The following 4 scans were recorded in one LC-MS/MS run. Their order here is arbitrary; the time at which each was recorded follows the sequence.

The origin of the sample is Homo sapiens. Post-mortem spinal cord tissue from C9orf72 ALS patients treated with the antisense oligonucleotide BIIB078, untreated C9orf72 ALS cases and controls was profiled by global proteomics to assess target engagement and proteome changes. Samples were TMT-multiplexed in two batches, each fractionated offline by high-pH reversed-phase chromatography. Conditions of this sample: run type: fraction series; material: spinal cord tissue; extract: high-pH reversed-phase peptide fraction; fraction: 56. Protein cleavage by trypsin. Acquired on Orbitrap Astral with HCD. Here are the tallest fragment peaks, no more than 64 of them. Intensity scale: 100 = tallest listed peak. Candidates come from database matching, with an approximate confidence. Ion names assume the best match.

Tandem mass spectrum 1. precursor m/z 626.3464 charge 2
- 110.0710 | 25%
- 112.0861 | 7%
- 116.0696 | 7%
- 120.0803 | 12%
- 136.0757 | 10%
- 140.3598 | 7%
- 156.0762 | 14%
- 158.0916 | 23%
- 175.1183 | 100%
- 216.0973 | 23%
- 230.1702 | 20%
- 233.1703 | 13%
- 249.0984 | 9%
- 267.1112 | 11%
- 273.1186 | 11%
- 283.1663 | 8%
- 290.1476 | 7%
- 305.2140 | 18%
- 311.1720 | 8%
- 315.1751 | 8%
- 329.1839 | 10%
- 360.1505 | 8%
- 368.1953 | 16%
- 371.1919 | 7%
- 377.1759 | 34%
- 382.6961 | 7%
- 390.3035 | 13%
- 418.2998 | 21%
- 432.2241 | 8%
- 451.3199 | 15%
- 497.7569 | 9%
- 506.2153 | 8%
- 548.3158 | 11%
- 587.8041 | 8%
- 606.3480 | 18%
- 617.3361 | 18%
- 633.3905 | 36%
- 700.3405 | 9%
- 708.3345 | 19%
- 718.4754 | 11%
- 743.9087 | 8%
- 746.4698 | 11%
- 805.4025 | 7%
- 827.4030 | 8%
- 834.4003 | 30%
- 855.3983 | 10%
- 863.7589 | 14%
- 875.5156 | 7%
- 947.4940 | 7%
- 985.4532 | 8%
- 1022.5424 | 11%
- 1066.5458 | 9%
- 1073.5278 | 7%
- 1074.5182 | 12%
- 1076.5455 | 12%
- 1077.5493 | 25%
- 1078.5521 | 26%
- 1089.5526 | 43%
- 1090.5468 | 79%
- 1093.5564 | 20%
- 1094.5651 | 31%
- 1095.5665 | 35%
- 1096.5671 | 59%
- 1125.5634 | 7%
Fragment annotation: imm(R-NH3) (112.0861), y(1)-NH3 (158.0916), y(1) (175.1183), y(2)-NH3 (273.1186), y(2) (290.1476), cleaved tag (305.2140), int. SQI-H2O (311.1720), int. SQI (329.1839), y(3)-NH3 (360.1505), int. QIE (371.1919), y(3) (377.1759), a(1) (390.3035), b(1) (418.2998), y(4) (506.2153), parent-H2O²⁺ (617.3361), b(3) (633.3905), a(4) (718.4754), b(4) (746.4698), y(7) (834.4003), b(5) (875.5156)
Suggested sequence: (tmtpro)-LSQIESDR [almost certain]
Elution time: 3.0 minutes

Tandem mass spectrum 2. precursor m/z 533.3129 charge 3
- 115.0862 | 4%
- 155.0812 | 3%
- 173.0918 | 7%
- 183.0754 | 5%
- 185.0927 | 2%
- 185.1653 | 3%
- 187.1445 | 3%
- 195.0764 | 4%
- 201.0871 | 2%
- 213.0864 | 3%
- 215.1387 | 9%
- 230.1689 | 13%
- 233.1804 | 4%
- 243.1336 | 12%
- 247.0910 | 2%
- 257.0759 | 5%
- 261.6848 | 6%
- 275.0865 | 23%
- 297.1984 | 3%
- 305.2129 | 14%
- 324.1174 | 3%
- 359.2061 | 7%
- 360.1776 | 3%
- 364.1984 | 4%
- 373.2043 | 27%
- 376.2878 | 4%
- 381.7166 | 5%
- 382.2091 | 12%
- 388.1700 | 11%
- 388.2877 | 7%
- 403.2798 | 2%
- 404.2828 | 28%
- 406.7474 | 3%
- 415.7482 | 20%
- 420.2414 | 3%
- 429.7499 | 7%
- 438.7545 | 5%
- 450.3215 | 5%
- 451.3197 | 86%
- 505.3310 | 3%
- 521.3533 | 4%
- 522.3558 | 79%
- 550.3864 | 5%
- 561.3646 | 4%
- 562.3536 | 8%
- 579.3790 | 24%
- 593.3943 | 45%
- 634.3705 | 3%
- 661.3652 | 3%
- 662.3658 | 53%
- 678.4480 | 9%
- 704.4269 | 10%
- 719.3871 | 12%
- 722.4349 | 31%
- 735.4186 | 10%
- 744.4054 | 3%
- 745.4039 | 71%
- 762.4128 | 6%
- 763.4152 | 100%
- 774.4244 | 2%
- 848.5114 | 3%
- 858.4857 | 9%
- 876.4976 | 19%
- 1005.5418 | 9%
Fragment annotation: int. EA-CO (173.0918), int. EA-H2O (183.0754), int. TI-CO (187.1445), int. EA (201.0871), int. TI (215.1387), int. IE (243.1336), y(2)²⁺ (261.6848), y(3)²⁺ (297.1984), cleaved tag (305.2129), a(1) (376.2878), b(1) (404.2828), y(1) (451.3197), a(2) (505.3310), y(2) (522.3558), y(3) (593.3943), a(3) (634.3705), b(3) (662.3658), y(4)-H2O (704.4269), y(4) (722.4349), a(4) (735.4186), b(4)-H2O (745.4039), b(4) (763.4152), b(5)-H2O (858.4857), b(5) (876.4976), b(6) (1005.5418)
Suggested sequence: (tmtpro)-VEETIEAAK(tmtpro) [almost certain]
Elution time: 5.7 minutes

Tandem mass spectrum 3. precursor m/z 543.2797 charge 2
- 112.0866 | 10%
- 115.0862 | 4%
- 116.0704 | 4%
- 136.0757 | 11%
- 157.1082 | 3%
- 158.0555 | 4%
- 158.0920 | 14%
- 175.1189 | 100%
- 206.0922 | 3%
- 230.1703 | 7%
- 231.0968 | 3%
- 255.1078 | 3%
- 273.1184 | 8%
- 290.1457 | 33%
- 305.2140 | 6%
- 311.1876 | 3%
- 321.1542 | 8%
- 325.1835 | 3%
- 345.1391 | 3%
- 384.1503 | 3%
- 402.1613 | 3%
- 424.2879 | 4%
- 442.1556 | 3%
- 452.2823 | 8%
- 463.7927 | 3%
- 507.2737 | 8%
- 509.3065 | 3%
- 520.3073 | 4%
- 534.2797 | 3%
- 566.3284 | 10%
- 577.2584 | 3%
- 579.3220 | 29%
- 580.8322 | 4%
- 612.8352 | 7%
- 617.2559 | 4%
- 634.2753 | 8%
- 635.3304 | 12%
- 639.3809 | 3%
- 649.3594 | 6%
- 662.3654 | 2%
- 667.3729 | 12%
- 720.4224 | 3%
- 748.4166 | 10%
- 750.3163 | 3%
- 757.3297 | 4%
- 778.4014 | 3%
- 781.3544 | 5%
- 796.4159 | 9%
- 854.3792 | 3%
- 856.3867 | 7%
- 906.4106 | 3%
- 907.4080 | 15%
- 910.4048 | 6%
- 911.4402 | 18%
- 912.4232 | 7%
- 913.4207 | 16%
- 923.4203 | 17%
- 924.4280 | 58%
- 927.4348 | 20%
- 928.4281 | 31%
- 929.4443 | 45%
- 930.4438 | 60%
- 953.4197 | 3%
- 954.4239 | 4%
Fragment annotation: imm(R-NH3) (112.0866), y(1)-H2O (157.1082), y(1)-NH3 (158.0920), y(1) (175.1189), y(2)-NH3 (273.1184), y(2) (290.1457), cleaved tag (305.2140), int. GGTE (345.1391), y(3)-NH3 (402.1613), a(1) (424.2879), b(1) (452.2823), b(2) (509.3065), parent-H2O²⁺ (534.2797), b(3) (566.3284), y(5) (577.2584), y(6)-NH3 (617.2559), y(6) (634.2753), a(4) (639.3809), b(4)-H2O (649.3594), b(4) (667.3729), b(5)-H2O (778.4014), b(5) (796.4159), b(6) (911.4402)
Suggested sequence: (tmtpro)-FGGTEDR [almost certain]
Elution time: 1.8 minutes

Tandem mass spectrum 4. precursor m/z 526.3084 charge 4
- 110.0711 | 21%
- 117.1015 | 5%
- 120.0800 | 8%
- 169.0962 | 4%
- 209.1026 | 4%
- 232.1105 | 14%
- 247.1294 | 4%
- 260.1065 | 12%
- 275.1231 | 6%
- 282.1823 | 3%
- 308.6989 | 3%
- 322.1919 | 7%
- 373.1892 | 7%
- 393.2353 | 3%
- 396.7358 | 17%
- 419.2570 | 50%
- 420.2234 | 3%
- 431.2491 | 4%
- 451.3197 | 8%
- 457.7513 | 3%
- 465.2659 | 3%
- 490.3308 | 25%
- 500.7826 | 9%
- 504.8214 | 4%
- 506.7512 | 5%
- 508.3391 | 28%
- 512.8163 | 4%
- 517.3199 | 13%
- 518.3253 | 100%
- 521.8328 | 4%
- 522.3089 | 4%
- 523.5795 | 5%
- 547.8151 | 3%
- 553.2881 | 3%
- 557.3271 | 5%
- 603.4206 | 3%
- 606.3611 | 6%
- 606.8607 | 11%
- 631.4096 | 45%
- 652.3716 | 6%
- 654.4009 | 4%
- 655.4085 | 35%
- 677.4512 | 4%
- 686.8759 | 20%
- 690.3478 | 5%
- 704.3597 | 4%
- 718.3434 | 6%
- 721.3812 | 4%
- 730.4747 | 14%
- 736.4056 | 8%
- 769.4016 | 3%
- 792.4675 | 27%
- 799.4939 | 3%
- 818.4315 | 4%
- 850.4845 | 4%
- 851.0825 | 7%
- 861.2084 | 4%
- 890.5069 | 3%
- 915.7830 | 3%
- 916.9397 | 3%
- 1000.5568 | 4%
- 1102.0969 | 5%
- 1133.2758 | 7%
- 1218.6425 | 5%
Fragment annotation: imm(H) (110.0711), imm(F) (120.0800), int. AH (209.1026), int. VC(cam)-CO (232.1105), int. HH-CO (247.1294), int. VC(cam) (260.1065), int. HH (275.1231), int. LVC(cam) (373.1892), y(4)²⁺ (396.7358), b(1) (419.2570), y(1) (451.3197), y(5)²⁺ (465.2659), a(2) (490.3308), y(6)²⁺ (500.7826), y(2) (508.3391), b(2) (518.3253), y(7)²⁺ (557.3271), a(3) (603.4206), y(8)²⁺ (606.8607), b(3) (631.4096), y(3) (655.4085), y(9)²⁺ (686.8759), b(4) (730.4747), y(10)²⁺ (736.4056), y(4) (792.4675), b(5) (890.5069), y(6) (1000.5568)
Suggested sequence: (tmtpro)-NVLVC(cam)VLAHHFGK(tmtpro) [almost certain]
Elution time: 9.9 minutes